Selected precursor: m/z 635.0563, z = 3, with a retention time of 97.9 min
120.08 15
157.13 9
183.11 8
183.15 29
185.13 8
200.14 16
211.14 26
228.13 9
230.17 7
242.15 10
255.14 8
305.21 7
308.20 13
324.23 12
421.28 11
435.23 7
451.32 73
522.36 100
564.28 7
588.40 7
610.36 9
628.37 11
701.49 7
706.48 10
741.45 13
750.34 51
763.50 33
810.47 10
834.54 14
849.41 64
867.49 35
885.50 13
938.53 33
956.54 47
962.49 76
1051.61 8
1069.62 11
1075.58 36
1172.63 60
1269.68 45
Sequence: QVLSSLLSGALAGALAK(tmtpro) - 0.99
PTMs: a TMTpro tag on K17
Formula: C79[13C]7H152N20[15N]2O25
Theoretical neutral mass: 1902.1475 Da
Mass error: -0.2 ppm
Share of listed intensity explained: 49%
Backbone bonds with an ion: 10 of 16
Organism: Rattus norvegicus
Measured neutral mass: 1902.147 Da
Order taken from the database: Q1-V2, L3-L6, S8-G9, A14-L15
Labelled peaks: y2 at 522.36, y1 at 451.32, b10 at 956.54, b9-H2O at 867.49, y5 at 763.50, b10-H2O at 938.53, a2 at 200.14, y6 at 834.54, b9 at 885.50, b7 at 741.45, b6 at 628.37, b11 at 1069.62, GAL internal at 242.15, y4 at 706.48, b8-H2O at 810.47, AL-CO internal at 157.13, b2 at 228.13, b6-H2O at 610.36, AL internal at 185.13, b11-H2O at 1051.61, cleaved tag at 305.21

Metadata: Sample: Rattus norvegicus. Experimental condition: material: hippocampus; time: young adult (8 weeks old at start); tmt mix: ethanol gavage and water gavage rats; fraction: 23. Proteins were digested with trypsin. The instrument in this experiment was Q Exactive HF.